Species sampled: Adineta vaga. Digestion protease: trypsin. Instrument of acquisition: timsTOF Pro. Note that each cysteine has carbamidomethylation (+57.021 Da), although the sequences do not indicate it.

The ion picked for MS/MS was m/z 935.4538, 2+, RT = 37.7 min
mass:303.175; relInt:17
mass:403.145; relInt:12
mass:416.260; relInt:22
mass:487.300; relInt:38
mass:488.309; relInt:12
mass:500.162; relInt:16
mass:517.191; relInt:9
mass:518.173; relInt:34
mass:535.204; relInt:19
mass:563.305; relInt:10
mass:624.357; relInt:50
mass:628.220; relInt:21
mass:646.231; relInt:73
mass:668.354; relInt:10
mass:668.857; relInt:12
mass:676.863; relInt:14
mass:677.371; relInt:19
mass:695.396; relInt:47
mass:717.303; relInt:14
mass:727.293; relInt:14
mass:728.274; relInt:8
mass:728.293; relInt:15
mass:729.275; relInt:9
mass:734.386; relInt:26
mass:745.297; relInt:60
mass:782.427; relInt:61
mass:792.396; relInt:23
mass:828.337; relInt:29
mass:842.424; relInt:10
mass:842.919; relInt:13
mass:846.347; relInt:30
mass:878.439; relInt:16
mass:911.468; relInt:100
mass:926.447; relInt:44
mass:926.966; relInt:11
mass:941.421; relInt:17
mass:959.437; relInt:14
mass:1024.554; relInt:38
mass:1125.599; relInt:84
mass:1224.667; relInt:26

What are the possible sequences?
DATDDQVTIESAHAIQR
Chance of being right: 0.99
Competing matches: none found

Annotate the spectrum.
y2: 303.18
y3: 416.26
y4: 487.30
y5: 624.36
y6: 695.40
y7: 782.43
y8: 911.47
y9: 1024.55
y10: 1125.60
y10²⁺: 563.31
y11: 1224.67
y12²⁺: 676.86
y13²⁺: 734.39
y15²⁺: 842.42
b4: 403.15
b5: 518.17
b6: 646.23
b7: 745.30
b8: 846.35
b9: 959.44
y12-NH3²⁺: 668.35
b5-H2O: 500.16
b6-H2O: 628.22
b7-H2O: 727.29
b7-NH3: 728.27
b8-H2O: 828.34
b9-H2O: 941.42
a7: 717.30
prec-H2O²⁺: 926.45
y12-NH3²⁺ isotope: 668.86
y12²⁺ isotope: 677.37
y15²⁺ isotope: 842.92

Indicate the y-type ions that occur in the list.
y2, y3, y4, y5, y6, y7, y8, y9, y10, y11, y12, y13 and y15.